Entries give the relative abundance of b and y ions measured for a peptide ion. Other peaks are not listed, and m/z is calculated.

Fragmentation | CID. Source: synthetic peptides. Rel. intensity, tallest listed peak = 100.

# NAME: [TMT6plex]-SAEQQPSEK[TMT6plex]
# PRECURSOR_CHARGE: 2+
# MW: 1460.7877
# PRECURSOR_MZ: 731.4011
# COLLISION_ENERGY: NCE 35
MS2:
[317.202,10] b1
[376.276,19] y1
[388.239,9] b2
[473.264,4] y6++
[505.318,4] y2
[517.282,30] b3
[573.304,1] y8++
[592.350,4] y3
[645.341,21] b4
[689.403,100] y4
[773.399,68] b5
[817.462,9] y5
[945.520,16] y6
[957.484,3] b7
[1074.563,8] y7
[1086.526,19] b8
[1145.600,7] y8

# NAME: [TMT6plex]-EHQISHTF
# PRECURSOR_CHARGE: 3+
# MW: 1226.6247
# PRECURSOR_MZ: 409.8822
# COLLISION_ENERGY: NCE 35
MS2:
[166.086,30] y1
[246.116,3] y4++
[248.639,100] b2++
[267.134,27] y2
[302.658,6] y5++
[312.669,94] b3++
[359.213,25] b1
[366.687,33] y6++
[369.211,44] b4++
[412.727,2] b5++
[435.217,3] y7++
[481.256,44] b6++
[491.225,28] y4
[496.272,97] b2
[531.780,56] b7++
[604.309,20] y5
[624.330,5] b3
[732.367,5] y6
[737.414,5] b4
[824.446,3] b5

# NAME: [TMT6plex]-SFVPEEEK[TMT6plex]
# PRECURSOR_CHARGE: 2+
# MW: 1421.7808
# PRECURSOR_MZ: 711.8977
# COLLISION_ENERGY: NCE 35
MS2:
[317.202,9] b1
[376.276,21] y1
[430.732,2] y5++
[464.271,38] b2
[480.266,3] y6++
[505.318,14] y2
[553.800,1] y7++
[563.339,69] b3
[634.361,21] y3
[660.392,3] b4
[763.404,3] y4
[789.434,10] b5
[860.456,100] y5
[918.477,9] b6
[959.525,11] y6
[1047.520,8] b7
[1106.593,6] y7

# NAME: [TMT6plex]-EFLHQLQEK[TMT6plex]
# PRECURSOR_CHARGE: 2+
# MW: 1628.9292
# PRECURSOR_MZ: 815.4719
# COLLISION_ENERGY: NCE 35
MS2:
[359.213,28] b1
[376.276,37] y1
[442.745,2] b5++
[499.287,2] b6++
[505.318,30] y2
[506.281,72] b2
[563.316,5] b7++
[619.365,79] b3
[627.838,4] b8++
[633.377,41] y3
[636.369,14] y8++
[746.461,81] y4
[756.424,64] b4
[874.520,57] y5
[884.483,58] b5
[997.567,32] b6
[1011.578,100] y6
[1124.662,36] y7
[1125.625,31] b7
[1254.668,31] b8
[1271.731,30] y8

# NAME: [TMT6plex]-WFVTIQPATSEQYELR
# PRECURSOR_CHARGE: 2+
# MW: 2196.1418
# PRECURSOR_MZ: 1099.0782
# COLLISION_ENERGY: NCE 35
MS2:
[416.250,8] b1
[417.246,2] y3
[548.767,3] y9++
[563.318,31] b2
[580.309,3] y4
[597.293,5] y10++
[662.386,24] b3
[708.367,15] y5
[717.865,3] y12++
[763.434,44] b4
[817.923,5] y14++
[837.410,10] y6
[876.518,42] b5
[924.442,8] y7
[1004.577,84] b6
[1025.490,12] y8
[1193.580,100] y10
[1273.714,3] b9
[1321.638,23] y11
[1434.722,34] y12
[1535.770,21] y13
[1617.847,5] b12
[1634.838,16] y14
[1781.907,9] y15
[1909.953,2] b14

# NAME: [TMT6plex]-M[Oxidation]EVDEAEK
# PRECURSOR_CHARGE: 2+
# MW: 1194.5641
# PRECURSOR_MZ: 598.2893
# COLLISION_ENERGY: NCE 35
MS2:
[276.155,13] y2
[345.669,4] y6++
[347.193,42] y3
[377.206,9] b1
[410.190,2] y7++
[476.235,100] y4
[506.248,19] b2
[591.262,65] y5
[605.317,9] b3
[690.330,11] y6
[720.344,68] b4
[819.373,6] y7
[849.386,31] b5
[920.423,17] b6
[1049.466,14] b7

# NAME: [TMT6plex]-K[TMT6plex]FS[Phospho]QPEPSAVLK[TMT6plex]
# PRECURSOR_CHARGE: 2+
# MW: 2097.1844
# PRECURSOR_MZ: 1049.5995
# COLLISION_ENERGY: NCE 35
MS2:
[376.276,32] y1
[489.360,24] y2
[535.326,2] y8++
[587.428,33] b1
[588.428,18] y3
[599.356,3] y9++
[659.465,14] y4
[676.854,2] b7++
[682.855,2] y10++
[734.497,35] b2
[746.497,6] y5
[756.389,13] y11++
[805.423,15] b10++
[843.550,95] y6
[861.965,100] b11++
[901.495,6] b3
[972.593,23] y7
[1029.553,25] b4
[1069.646,73] y8
[1197.704,18] y9
[1255.649,29] b6
[1364.702,4] y10
[1510.771,2] b9
[1511.771,17] y11
[1609.839,4] b10
[1722.923,14] b11

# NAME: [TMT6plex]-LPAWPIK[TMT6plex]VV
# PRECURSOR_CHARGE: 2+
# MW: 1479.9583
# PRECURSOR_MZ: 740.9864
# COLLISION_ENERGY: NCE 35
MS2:
[343.254,35] b1
[344.252,1] y4++
[440.307,1] b2
[485.818,3] y6++
[511.344,8] b3
[569.863,4] y8++
[574.413,5] y3
[632.913,16] b7++
[682.447,19] b8++
[687.497,1] y4
[697.423,20] b4
[784.549,40] y5
[907.560,3] b6
[970.629,9] y6
[1041.666,3] y7
[1138.719,100] y8

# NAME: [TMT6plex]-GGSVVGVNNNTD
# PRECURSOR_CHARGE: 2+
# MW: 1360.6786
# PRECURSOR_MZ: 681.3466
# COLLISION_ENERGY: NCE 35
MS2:
[235.092,2] y2
[349.135,2] y3
[431.245,3] b3
[463.178,5] y4
[530.314,37] b4
[577.221,74] y5
[629.382,61] b5
[733.311,39] y7
[785.472,100] b7
[832.380,31] y8
[899.515,11] b8
[1013.558,5] b9
[1127.601,6] b10

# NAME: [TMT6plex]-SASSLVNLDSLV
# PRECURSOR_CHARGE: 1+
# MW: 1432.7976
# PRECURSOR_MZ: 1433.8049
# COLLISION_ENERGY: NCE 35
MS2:
[475.271,5] b3
[562.303,8] b4
[675.387,19] b5
[774.456,34] b6
[888.499,29] b7
[1001.583,30] b8
[1116.610,100] b9
[1117.610,6] y11
[1203.642,35] b10
[1316.726,46] b11